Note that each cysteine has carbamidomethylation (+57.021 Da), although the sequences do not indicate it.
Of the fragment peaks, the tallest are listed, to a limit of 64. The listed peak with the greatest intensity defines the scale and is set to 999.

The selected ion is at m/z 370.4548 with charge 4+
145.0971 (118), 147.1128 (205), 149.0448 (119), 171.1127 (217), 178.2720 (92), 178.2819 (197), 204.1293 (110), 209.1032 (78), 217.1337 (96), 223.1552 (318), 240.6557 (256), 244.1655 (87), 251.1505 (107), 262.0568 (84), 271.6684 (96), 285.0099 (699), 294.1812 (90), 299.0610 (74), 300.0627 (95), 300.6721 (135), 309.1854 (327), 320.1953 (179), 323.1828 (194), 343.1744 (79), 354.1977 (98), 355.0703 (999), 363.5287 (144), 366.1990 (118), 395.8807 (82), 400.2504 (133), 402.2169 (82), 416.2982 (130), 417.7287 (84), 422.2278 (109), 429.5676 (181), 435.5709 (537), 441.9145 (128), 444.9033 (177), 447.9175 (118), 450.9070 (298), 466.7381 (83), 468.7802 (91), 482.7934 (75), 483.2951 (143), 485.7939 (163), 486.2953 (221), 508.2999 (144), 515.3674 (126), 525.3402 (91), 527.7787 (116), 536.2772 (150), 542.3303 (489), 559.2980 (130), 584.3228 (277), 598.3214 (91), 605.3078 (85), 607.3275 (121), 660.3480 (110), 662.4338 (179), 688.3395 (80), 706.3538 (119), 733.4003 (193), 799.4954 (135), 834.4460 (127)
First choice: HIRTHTGERPFK 99%
Molecular formula: C65H103N23O17 | Precursor error: -0.1 ppm | Matched intensity: 25% | Cleavages seen: 11 of 11
Labelled peaks: y1+ = 147.11, y2+ = 294.18, y6+ = 733.40, y7+ = 834.45, y7++ = 417.73, y11+++ = 447.92, b2+ = 251.15, b3++ = 204.13, b4+ = 508.30, b5++ = 323.18, b7++ = 402.22, b8++ = 466.74, b9+++ = 363.53, b10+++ = 395.88, b11+++ = 444.90, y9-H2O++ = 527.78, b9-NH3++ = 536.28, a2+ = 223.16, precursor-NH3++++ = 366.20, internal GER = 343.17

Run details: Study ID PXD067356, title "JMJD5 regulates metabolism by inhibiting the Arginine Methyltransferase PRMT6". Species in the dataset: Homo sapiens and Mus musculus. Conditions of this sample: genotype: JMJD5 wild type. The peptides result from digestion with trypsin. MS instrument: Orbitrap Fusion Lumos | fragmentation: HCD.